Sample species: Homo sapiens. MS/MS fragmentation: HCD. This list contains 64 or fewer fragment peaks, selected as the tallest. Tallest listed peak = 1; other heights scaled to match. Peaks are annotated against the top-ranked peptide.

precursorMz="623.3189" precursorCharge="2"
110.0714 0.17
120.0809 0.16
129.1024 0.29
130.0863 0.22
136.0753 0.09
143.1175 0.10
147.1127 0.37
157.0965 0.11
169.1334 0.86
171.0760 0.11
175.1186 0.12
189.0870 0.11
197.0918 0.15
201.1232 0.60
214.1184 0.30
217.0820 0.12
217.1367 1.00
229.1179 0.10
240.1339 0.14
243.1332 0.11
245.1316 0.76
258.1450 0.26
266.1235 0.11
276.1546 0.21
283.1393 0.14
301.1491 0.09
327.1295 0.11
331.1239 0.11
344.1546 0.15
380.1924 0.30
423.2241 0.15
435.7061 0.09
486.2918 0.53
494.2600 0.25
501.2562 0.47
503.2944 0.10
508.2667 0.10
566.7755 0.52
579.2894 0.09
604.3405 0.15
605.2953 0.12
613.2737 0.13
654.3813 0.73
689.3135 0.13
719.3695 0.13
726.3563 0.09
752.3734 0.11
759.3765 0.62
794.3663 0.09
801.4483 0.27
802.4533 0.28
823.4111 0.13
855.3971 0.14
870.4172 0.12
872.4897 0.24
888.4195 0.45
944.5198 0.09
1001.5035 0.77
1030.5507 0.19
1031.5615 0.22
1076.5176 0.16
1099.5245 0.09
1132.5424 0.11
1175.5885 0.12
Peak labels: 110.07: immonium H; 120.08: immonium F; 129.10: y1-H2O; 130.09: y1-NH3; 147.11: y1; 217.14: a2; 243.13: LE internal; 245.13: b2; 258.15: y2-H2O; 266.12: HQ internal; 276.15: y2; 380.19: y6^2+; 423.22: y3; 435.71: y7-H2O^2+; 494.26: y4; 501.26: y8^2+; 566.78: y9^2+; 605.30: y5-NH3; 752.37: b6; 759.38: y6; 823.41: b7; 870.42: y7-H2O; 888.42: y7; 1001.50: y8; 1099.52: b9; 1132.54: y9
Rank 1: LMLEHQAFEK
ID confidence: near certain, 99%
Competing matches: none close
Molecular formula: C56H88N14O16S
Observed mass: 1244.623 Da
Residues the ladder does not order: H5-Q6